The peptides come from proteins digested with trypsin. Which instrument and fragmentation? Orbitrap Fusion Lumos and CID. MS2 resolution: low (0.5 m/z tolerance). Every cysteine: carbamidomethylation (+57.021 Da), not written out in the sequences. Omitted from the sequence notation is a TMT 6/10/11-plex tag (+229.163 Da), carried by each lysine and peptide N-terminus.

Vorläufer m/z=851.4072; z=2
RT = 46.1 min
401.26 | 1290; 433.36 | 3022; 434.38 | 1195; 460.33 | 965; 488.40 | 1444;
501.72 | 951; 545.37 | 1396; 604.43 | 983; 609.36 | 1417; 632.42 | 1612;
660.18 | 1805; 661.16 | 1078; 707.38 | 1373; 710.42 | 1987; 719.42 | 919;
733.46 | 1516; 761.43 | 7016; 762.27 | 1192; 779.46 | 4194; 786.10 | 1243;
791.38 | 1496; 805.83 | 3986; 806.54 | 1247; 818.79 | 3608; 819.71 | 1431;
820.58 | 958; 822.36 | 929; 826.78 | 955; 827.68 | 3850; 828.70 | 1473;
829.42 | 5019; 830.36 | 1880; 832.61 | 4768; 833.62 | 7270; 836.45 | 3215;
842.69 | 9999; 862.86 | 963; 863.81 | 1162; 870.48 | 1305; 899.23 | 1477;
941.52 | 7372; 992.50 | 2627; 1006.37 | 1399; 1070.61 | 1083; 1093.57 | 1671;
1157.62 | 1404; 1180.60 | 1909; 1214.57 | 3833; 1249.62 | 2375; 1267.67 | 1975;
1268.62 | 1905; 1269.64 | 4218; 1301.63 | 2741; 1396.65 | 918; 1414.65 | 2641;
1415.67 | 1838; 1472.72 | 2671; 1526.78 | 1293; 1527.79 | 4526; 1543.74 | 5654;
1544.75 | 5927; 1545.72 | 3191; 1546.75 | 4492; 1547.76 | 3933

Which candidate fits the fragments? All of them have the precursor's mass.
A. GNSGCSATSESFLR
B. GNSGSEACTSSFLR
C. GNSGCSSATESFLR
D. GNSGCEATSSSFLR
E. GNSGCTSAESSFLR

B. Compare the matched b and y ions: 12 for A, 20 for B, 11 for C, 15 for D and 14 for E.

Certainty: 0.99
Ion assignments: b2 at 401.26, a3 at 460.33, b3 at 488.40, b4 at 545.37, a5 at 604.43, y5 at 609.36, b5 at 632.42, y6 at 710.42, a6 at 733.46, b6 at 761.43, b6 isotope at 762.27, b7 at 832.61, p-H2O++ at 842.69, y7 at 870.48, y8 at 941.52, b8 at 992.50, y9 at 1070.61, b9 at 1093.57, y10 at 1157.62, b10 at 1180.60, y11 at 1214.57, b11-H2O at 1249.62, b11 at 1267.67, b11 isotope at 1268.62, y12 at 1301.63, b12-H2O at 1396.65, b12 at 1414.65, y13 at 1415.67, b13 at 1527.79